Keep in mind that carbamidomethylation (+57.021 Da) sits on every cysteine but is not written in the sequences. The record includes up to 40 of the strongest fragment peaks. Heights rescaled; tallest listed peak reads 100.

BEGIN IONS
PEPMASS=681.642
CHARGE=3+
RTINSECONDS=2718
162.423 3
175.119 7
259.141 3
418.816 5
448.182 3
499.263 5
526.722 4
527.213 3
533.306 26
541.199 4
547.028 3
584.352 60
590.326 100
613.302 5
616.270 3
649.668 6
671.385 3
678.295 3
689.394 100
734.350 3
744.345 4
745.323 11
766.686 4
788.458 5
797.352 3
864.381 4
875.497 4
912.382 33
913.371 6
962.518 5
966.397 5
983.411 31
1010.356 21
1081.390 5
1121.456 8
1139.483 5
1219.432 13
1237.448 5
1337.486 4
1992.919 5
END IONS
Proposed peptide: RLNDNDS(+79.97)DASSVVGGTVTR [near certain, 99%]
Elemental formula: C77H132N27O36P
Monoisotopic mass: 2041.9066 Da
Bond coverage: 10 of 18
Order not fixed by the main ion series: R1-D4, D6-D8, G15-T18
Peak identities:
175.119 → y1
259.141 → y2-NH3
499.263 → b4
533.306 → y5
541.199 → b9 2+
590.326 → y6
613.302 → b5
671.385 → y7-H2O
689.394 → y7
788.458 → y8
797.352 → b7-H3PO4
875.497 → y9
912.382 → b8-H3PO4
962.518 → y10
983.411 → b9-H3PO4
1010.356 → b8
1081.390 → b9
1237.448 → b11-H2O
1337.486 → b12-NH3

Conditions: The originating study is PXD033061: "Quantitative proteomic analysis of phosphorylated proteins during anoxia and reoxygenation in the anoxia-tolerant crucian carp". The biological source of the sample is Carassius carassius. Recorded for this sample: material: brain; extract: phosphopeptides (TiO2 enrichment). The proteins were cleaved with trypsin. Analysis was carried out on Q Exactive.